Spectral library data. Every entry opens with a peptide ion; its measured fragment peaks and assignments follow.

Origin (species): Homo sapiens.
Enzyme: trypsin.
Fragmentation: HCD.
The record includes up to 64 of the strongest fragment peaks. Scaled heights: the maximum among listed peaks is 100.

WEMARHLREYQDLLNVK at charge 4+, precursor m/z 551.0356
129.1021 29 y1-H2O
130.0650 13
130.0861 23 y1-NH3
132.0806 37
136.0755 5 Imm-Y
147.1125 39 y1
159.0914 61 Imm-W
170.0597 100
186.1233 5
190.0683 4
216.1014 11
225.1017 4
228.1339 8 int(LN)
246.1808 15 y2
271.1063 4
288.1331 5 a2
299.1017 5
316.1274 4 b2
343.1974 4 y3-NH3
360.2234 10 y3
473.3070 17 y4
485.9023 8
495.2353 3
495.5663 4
533.5762 23
542.5250 10
542.7759 7
546.7799 35 precursor-NH3 4+
547.0302 43 precursor-NH3 4+ M+1
585.6594 4 y14 3+
586.3945 9 y5
629.3397 30 y15 3+
650.8130 8
661.0090 4
666.3498 14
672.3539 73 y16 3+
678.3113 3
685.0130 4
690.6872 9
701.4183 7 y6
706.8242 4
707.3410 4
715.3340 18
742.8397 6
763.8940 4
764.4054 6
771.8759 9
791.3516 6
799.8616 30 b12-NH3 2+
808.3739 15 b12 2+
820.9163 9
828.4186 10
856.4040 14 b13-NH3 2+
864.9171 4 b13 2+
871.4471 3
876.4355 4
876.9310 5
885.4394 24
904.4284 4
912.9462 9 b14-NH3 2+
920.9742 4
921.4741 7
934.9741 5
969.9648 8 b15-NH3 2+
Probability correct: 0.99